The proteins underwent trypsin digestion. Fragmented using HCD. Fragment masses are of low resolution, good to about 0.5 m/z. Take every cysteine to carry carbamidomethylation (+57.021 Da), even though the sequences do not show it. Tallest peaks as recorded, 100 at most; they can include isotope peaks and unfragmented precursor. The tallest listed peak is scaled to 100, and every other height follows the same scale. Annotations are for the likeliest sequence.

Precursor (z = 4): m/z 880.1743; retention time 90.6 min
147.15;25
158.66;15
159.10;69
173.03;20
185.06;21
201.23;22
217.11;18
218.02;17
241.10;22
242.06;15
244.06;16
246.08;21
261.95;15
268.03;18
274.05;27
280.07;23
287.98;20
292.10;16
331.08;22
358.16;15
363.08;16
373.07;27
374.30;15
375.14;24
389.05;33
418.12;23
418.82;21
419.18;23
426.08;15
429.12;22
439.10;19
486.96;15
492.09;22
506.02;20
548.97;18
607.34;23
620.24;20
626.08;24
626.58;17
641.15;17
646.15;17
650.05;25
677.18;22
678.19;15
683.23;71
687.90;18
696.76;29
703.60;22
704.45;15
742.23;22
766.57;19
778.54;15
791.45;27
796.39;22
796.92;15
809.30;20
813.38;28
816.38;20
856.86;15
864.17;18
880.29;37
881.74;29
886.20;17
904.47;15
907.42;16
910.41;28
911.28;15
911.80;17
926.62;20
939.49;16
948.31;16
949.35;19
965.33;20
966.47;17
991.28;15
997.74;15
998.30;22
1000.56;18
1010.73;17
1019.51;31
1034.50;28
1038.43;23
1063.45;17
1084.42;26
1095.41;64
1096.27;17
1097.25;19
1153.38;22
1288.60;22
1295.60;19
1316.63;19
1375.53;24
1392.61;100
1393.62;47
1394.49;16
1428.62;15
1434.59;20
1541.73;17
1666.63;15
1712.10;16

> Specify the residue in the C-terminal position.
R, arginine.

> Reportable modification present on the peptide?
No.

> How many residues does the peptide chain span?
32 amino acid residues.

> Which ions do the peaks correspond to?
418.12 y3, 683.23 y6, 796.39 y7, 910.41 y8, 1038.43 y9, 1095.41 y10, 1295.60 y12, 1392.61 y13, 696.76 y13 2+, 1034.50 y20 2+, 287.98 b3, 375.14 b4, 1063.45 b19 2+, 1541.73 b29-H2O 2+, 159.10 imm W, 911.28 y8 isotope, 1096.27 y10 isotope, 1393.62 y13 isotope

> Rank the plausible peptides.
SAESWAETCLWEHGPASLLPSIGQNLGAHWGR, very strong, 99%

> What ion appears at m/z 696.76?
m/z: 696.76 | Ion: y13 2+ | Description: the last 13 residues (PSIGQNLGAHWGR), charge 2+

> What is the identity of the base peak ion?
The peak at m/z 1392.61 comes from y13, that is, the last 13 residues (PSIGQNLGAHWGR), charge 1+.